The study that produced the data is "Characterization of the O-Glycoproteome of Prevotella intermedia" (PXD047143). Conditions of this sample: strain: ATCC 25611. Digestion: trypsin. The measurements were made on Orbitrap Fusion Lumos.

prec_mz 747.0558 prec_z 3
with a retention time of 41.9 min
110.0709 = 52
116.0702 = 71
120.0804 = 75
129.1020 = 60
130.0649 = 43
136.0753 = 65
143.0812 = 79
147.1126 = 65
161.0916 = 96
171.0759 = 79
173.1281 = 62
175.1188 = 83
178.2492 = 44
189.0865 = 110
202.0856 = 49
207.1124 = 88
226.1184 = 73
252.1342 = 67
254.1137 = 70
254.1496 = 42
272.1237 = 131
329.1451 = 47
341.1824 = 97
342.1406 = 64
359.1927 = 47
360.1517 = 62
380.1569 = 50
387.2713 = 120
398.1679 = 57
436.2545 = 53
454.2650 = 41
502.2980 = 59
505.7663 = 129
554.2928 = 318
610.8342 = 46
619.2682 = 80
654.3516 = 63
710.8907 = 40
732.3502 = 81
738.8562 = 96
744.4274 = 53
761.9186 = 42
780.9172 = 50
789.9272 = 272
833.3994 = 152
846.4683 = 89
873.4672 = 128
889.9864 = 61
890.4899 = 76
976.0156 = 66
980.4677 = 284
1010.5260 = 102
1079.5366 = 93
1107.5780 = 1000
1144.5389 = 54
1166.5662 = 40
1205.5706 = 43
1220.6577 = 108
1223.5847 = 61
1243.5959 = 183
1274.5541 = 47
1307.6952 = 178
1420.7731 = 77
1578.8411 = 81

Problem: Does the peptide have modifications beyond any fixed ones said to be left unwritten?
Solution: The answer is no.

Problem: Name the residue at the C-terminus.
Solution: Residue: arginine (R).

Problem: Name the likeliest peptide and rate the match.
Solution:
  STTGNSIGTLSLPHEEIDVIR, secure, 99%

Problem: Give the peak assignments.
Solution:
175.12  y1
387.27  y3
502.30  y4
744.43  y6
873.47  y7
1010.53  y8
505.77  y8++
1107.58  y9
554.29  y9++
1220.66  y10
610.83  y10++
1307.70  y11
654.35  y11++
1420.77  y12
710.89  y12++
1578.84  y14
789.93  y14++
846.47  y15++
889.99  y16++
189.09  b2
780.92  y14-H2O++
171.08  b2-H2O
272.12  b3-H2O
329.15  b4-H2O
161.09  a2
359.19  internal SIGT
360.15  internal TGNS
110.07  imm(H)
890.49  y16++ isotope

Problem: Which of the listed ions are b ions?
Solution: b2.

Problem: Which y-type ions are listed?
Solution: y1, y3, y4, y6, y7, y8, y9, y10, y11, y12, y14, y15 and y16.

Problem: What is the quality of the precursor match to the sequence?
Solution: With a calculated m/z of 747.0570, the error comes to -1.6 ppm.